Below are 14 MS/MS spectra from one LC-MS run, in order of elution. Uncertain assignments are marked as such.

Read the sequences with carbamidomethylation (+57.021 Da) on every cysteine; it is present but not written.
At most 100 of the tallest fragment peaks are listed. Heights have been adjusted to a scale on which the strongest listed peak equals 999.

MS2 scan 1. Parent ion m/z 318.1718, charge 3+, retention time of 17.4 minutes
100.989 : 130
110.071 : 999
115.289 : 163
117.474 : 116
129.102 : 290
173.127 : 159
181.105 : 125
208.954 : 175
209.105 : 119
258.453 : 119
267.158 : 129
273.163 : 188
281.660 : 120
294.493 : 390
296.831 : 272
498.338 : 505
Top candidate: none found
Neutral mass: 951.494 Da

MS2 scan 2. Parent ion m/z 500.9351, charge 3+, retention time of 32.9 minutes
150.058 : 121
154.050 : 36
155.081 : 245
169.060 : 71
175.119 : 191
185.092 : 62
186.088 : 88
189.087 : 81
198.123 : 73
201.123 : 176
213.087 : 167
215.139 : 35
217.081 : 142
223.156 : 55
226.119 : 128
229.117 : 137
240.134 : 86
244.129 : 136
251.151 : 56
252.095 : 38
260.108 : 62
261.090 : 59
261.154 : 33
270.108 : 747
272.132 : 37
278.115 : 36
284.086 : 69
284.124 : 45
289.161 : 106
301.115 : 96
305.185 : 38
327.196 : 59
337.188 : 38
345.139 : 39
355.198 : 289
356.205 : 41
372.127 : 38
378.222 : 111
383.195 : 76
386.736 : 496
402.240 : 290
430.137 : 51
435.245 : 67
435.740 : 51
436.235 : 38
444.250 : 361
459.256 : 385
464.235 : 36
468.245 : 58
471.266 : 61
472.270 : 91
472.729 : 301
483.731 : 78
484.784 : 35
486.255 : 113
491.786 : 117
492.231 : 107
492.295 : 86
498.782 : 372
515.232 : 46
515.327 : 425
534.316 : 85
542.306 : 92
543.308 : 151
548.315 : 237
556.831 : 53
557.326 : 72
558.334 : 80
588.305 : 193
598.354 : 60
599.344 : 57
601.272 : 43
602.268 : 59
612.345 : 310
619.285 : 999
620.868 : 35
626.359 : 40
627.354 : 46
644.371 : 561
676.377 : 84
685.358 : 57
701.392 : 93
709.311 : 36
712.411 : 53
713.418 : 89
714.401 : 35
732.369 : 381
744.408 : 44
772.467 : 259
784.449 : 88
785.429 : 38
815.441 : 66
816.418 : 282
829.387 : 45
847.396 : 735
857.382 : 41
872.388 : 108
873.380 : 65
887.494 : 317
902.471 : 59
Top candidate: not identified
Neutral mass: 1499.783 Da
Some peaks fit a peptide that may have been co-isolated: IDKELINR, 2+, precursor 500.79. Ions: 175.119: y1, 229.117: b2, 289.161: y2, 486.255: b4, 515.327: y4, 599.344: b5, 644.371: y5, 772.467: y6, 887.494: y7

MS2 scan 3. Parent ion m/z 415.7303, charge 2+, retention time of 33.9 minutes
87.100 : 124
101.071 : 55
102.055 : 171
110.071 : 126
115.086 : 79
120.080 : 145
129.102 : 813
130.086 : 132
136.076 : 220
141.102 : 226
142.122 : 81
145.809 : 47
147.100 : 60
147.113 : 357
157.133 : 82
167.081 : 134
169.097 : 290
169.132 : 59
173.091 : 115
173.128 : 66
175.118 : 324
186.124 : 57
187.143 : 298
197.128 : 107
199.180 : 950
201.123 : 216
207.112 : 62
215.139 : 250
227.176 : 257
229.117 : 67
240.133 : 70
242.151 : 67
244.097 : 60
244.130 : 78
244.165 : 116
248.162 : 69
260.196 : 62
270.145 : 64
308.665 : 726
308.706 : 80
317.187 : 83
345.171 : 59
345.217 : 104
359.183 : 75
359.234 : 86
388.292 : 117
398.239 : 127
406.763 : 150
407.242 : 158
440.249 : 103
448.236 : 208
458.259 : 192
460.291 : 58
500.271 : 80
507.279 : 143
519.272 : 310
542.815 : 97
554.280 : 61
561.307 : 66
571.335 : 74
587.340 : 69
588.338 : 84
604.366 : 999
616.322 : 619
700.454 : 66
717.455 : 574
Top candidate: ITPAMAAR, 90%
Mods: none; Bonds covered: 6 of 7; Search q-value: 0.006; Neutral mass: 829.446 Da
Explained peaks: 175.118: y1, 317.187: y3, 448.236: y4, 519.272: y5, 616.322: y6, 308.665: y6^2, 359.183: y7^2, 215.139: b2, 197.128: b2-H2O, 187.143: a2, 270.145: TPA internal

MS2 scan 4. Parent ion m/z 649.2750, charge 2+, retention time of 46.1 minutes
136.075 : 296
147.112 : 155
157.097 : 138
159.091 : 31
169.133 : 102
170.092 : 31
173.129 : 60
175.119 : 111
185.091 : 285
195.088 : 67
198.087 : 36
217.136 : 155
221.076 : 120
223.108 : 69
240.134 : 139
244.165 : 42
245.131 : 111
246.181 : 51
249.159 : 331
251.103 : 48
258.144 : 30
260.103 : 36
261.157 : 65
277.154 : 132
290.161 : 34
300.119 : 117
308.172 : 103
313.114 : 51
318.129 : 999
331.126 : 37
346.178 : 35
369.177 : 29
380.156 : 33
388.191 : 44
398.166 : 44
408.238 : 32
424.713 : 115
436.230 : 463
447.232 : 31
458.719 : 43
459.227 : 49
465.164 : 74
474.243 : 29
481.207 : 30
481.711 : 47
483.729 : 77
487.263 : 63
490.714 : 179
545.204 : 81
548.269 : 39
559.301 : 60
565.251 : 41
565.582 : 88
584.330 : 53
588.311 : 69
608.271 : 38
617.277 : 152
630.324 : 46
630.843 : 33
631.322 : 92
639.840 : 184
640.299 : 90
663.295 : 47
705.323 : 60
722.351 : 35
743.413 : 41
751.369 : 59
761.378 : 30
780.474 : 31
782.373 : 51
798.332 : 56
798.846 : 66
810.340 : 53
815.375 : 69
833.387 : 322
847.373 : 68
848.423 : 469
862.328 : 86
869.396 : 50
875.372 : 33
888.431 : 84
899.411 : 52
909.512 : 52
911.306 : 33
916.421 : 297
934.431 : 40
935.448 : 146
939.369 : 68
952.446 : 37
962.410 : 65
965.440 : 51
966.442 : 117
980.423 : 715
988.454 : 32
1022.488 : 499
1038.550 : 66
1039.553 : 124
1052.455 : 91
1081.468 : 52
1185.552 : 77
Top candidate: no reliable match
Neutral mass: 1296.535 Da
Some peaks fit a peptide that may have been co-isolated: IYSSPYTSPQR, 2+, precursor 649.82. Ions: 175.119: y1, 277.154: b2, 487.263: y4, 548.269: b5, 588.311: y5, 751.369: y6, 848.423: y7, 899.411: b8, 1022.488: y9, 1185.552: y10

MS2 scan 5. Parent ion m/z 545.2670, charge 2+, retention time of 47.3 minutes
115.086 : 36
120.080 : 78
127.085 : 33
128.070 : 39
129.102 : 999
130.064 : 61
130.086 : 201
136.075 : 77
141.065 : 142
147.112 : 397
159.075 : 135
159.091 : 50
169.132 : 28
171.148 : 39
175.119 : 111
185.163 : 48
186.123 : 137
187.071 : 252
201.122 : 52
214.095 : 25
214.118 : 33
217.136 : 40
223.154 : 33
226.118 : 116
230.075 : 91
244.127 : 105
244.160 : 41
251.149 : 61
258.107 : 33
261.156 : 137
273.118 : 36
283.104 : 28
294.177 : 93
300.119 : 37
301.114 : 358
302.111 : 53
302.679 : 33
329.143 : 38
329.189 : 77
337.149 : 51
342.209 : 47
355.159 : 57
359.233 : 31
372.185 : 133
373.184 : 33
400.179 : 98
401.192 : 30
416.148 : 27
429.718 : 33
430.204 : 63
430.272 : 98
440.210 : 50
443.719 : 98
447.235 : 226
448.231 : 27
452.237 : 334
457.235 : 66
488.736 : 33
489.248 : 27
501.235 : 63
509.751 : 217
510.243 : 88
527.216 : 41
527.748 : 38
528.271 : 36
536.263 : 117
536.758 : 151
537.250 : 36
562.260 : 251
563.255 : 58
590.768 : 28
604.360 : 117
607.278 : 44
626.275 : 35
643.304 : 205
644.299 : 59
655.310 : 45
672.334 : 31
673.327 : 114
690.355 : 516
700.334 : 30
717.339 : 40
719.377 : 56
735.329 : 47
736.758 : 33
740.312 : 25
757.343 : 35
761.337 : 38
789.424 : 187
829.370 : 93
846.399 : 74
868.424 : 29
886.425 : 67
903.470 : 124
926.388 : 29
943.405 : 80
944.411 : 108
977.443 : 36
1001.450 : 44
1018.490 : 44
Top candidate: no peptide assigned
Neutral mass: 1088.519 Da

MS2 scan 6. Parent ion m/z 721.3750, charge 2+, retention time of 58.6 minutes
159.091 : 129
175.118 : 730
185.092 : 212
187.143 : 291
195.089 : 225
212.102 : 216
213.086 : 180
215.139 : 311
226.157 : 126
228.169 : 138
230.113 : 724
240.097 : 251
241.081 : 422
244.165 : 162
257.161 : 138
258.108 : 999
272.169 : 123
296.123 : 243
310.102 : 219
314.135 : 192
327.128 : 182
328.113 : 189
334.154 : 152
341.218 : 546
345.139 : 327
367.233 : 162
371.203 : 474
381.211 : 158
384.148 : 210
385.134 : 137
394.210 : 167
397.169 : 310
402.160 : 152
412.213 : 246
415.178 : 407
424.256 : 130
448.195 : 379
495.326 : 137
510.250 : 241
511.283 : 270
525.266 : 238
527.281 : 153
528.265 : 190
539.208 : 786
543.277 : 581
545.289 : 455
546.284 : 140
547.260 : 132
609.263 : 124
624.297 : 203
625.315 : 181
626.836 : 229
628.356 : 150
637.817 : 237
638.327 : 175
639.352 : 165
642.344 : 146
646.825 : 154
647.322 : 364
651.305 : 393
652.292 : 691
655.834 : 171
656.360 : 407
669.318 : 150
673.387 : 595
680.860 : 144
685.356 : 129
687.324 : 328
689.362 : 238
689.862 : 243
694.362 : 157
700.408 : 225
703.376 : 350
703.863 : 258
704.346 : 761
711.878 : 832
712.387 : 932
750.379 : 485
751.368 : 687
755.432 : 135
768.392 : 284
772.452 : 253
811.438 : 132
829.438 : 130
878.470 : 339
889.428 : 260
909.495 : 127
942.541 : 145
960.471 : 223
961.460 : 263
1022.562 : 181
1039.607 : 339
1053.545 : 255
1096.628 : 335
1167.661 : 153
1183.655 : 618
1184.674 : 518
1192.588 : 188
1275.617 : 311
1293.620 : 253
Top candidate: no reliable match
Neutral mass: 1440.735 Da

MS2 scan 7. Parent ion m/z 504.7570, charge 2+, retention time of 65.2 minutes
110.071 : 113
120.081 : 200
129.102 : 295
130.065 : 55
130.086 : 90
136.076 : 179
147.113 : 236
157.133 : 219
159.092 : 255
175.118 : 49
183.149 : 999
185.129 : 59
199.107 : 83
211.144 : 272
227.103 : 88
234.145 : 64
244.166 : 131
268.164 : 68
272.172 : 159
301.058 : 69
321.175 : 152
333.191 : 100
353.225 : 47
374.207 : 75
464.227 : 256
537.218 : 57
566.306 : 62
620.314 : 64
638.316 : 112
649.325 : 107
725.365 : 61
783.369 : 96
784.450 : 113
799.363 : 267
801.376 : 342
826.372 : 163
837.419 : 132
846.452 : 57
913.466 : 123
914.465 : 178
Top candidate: no confident match
Neutral mass: 1007.499 Da

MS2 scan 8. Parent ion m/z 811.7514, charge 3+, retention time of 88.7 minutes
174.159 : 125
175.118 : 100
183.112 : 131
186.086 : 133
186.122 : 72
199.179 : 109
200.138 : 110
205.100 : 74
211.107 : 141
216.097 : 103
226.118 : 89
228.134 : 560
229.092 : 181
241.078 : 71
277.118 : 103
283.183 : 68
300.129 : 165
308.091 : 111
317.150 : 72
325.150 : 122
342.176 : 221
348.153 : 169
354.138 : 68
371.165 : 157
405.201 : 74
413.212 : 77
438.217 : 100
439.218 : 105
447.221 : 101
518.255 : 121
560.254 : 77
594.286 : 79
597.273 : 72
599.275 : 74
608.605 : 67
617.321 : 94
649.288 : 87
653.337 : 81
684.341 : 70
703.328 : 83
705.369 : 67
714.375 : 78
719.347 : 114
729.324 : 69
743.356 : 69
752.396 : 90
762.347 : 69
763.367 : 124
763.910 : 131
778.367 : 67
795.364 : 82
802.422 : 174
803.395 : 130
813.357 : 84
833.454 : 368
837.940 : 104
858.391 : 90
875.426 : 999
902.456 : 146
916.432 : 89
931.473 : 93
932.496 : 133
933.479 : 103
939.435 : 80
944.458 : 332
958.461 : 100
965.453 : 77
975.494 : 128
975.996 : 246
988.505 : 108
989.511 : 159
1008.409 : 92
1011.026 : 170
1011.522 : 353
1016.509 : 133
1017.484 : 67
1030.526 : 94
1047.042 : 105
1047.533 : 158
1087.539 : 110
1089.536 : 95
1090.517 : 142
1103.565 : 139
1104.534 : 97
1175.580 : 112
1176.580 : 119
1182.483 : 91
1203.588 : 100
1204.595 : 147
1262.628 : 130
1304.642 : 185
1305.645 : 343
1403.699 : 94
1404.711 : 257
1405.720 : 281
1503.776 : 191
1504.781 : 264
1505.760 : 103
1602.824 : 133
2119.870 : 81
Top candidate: unidentified
Neutral mass: 2432.232 Da

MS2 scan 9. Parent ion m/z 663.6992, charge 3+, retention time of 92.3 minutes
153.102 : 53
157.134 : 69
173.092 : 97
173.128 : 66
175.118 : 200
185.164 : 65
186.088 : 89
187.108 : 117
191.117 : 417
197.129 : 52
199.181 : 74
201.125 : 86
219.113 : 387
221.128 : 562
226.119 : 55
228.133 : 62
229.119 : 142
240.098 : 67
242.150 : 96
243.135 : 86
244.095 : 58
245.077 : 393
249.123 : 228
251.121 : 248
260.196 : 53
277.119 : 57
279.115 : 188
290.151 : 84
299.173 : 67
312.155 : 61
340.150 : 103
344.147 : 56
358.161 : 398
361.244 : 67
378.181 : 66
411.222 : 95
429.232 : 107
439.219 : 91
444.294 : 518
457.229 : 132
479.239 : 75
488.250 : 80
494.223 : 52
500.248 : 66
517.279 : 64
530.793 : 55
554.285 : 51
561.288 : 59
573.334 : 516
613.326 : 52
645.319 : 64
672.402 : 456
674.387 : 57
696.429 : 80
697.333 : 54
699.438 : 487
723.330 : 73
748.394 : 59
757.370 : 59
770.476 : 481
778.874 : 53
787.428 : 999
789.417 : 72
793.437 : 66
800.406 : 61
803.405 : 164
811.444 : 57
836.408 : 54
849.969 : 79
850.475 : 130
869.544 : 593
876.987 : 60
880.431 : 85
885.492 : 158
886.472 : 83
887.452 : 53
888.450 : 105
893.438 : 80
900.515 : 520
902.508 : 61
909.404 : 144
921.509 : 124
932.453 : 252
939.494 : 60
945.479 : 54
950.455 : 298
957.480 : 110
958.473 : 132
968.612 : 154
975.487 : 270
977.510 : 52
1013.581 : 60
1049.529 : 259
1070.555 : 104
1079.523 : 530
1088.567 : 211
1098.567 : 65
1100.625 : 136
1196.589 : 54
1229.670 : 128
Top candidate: no peptide assigned
Neutral mass: 1988.076 Da
Some peaks fit a peptide that may have been co-isolated: EDLVVAPAGITLK, 2+, precursor 663.38. Ions: 245.077: b2, 260.196: y2, 358.161: b3, 361.244: y3, 457.229: b4, 699.438: y7, 770.476: y8, 869.544: y9, 968.612: y10

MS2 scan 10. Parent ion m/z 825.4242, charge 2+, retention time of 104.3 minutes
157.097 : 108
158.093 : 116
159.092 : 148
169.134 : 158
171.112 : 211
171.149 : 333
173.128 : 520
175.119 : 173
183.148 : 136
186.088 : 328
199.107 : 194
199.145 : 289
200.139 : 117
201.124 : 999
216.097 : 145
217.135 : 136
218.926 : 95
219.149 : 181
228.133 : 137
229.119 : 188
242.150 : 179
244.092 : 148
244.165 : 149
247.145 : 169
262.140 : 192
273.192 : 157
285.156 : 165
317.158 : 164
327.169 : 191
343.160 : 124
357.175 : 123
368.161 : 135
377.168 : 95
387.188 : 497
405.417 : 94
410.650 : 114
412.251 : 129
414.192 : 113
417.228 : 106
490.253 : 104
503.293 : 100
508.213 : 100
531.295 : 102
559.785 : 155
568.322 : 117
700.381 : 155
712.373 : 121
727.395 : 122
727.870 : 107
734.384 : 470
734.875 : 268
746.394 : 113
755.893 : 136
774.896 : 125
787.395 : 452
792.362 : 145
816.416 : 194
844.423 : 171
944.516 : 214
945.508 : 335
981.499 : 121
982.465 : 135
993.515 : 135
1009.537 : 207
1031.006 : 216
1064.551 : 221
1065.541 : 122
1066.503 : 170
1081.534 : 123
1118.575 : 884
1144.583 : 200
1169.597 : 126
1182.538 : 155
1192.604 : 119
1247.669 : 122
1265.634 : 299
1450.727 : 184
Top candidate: unknown
Neutral mass: 1648.834 Da

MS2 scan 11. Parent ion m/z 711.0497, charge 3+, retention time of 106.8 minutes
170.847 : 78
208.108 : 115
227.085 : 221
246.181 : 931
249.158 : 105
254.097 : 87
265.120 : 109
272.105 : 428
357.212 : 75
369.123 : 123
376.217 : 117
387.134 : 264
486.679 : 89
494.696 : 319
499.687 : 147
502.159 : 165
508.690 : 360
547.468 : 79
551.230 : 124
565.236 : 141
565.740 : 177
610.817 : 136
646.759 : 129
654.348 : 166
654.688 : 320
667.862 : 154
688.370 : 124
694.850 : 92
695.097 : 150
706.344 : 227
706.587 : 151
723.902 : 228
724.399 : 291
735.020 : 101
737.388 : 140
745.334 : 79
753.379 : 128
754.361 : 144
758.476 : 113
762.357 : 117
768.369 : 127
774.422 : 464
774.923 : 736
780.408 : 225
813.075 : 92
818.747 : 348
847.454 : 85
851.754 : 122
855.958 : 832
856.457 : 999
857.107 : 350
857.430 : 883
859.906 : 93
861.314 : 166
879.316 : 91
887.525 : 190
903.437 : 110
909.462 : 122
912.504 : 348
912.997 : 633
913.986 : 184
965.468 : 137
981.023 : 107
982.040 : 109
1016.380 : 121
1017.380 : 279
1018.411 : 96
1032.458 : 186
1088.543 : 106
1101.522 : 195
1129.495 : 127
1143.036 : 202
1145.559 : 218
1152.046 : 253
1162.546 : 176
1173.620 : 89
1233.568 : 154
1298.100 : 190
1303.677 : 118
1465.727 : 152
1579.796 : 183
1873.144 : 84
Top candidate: unknown
Neutral mass: 2130.127 Da

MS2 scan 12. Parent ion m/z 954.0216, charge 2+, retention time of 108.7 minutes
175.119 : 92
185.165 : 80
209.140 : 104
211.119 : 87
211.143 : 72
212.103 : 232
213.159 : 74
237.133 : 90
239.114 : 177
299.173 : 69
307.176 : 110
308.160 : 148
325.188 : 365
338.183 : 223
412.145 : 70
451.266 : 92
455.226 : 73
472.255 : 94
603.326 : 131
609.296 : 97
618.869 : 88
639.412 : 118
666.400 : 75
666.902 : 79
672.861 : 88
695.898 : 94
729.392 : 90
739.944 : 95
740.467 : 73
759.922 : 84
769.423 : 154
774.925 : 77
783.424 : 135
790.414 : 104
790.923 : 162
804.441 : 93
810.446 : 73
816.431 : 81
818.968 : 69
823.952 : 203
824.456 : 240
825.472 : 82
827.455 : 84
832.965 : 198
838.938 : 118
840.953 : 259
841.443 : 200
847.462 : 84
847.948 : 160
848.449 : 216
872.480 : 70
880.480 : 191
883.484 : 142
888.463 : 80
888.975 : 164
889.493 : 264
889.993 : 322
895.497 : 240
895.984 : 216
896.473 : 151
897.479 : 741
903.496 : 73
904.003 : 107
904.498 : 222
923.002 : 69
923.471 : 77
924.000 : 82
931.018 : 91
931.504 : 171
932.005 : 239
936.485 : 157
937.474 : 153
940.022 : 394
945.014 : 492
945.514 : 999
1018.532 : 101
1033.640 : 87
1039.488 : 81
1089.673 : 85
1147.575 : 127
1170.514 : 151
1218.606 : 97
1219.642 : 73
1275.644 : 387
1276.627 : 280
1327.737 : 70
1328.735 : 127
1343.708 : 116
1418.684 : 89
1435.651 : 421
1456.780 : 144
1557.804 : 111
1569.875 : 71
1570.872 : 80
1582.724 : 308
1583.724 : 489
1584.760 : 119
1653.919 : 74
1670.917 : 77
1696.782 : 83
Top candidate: GGPILTFPARSNHDRIR, 35% or anything else, 65%
Neutral mass: 1906.029 Da
Explained peaks: 175.119: y1, 810.446: y6, 897.479: y7, 212.103: b3, 325.188: b4, 783.424: b8, 307.176: b4-H2O, 945.014: parent-H2O^2, 945.514: parent-NH3^2

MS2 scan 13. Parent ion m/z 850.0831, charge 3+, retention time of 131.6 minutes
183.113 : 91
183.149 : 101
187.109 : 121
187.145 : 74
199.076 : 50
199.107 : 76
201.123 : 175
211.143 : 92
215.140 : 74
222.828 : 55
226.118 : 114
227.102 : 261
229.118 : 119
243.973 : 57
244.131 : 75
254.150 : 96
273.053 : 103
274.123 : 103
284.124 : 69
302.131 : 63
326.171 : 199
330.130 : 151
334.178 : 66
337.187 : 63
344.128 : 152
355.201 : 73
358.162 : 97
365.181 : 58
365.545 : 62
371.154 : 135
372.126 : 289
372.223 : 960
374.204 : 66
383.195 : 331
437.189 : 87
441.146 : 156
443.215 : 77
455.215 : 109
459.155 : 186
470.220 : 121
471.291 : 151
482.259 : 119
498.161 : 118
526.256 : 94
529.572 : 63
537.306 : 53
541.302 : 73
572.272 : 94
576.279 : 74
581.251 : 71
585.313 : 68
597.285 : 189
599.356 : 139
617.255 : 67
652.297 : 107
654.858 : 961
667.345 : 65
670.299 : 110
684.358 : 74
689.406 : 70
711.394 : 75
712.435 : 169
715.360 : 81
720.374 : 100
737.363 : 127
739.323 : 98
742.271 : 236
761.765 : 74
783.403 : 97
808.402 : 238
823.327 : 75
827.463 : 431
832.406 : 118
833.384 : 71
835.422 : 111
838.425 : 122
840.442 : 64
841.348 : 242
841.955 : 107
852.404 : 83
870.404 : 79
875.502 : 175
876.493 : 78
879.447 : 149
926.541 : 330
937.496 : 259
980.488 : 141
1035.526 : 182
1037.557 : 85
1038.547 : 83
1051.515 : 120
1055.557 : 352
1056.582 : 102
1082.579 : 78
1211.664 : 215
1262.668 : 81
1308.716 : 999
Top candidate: unassigned
Neutral mass: 2547.227 Da

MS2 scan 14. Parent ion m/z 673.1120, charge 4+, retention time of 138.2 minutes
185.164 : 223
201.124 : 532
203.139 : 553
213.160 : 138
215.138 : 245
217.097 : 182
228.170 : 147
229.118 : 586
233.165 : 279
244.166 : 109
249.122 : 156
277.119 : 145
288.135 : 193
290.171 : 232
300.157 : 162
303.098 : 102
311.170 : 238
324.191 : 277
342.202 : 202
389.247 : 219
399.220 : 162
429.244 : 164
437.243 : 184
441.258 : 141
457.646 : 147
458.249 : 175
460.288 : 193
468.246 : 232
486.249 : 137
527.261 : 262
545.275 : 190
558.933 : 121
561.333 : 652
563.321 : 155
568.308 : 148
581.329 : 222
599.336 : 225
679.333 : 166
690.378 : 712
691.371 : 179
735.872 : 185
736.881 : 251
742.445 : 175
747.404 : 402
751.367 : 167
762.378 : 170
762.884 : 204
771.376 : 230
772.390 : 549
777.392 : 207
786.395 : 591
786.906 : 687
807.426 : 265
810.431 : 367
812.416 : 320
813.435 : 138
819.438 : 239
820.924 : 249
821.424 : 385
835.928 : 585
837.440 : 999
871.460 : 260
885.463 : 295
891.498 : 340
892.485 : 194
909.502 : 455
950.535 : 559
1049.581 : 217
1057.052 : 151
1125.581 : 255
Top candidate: unassigned
Neutral mass: 2688.419 Da

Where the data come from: Sample organism: Cricetulus griseus. The sample: strain: CHO-K1 (monoclonal antibody producing); material: cells; medium: SFM-II; treatment: 37 °C (no shift). Proteins were subjected to digestion with trypsin. MS2 spectra: HCD, acquired on Orbitrap Eclipse.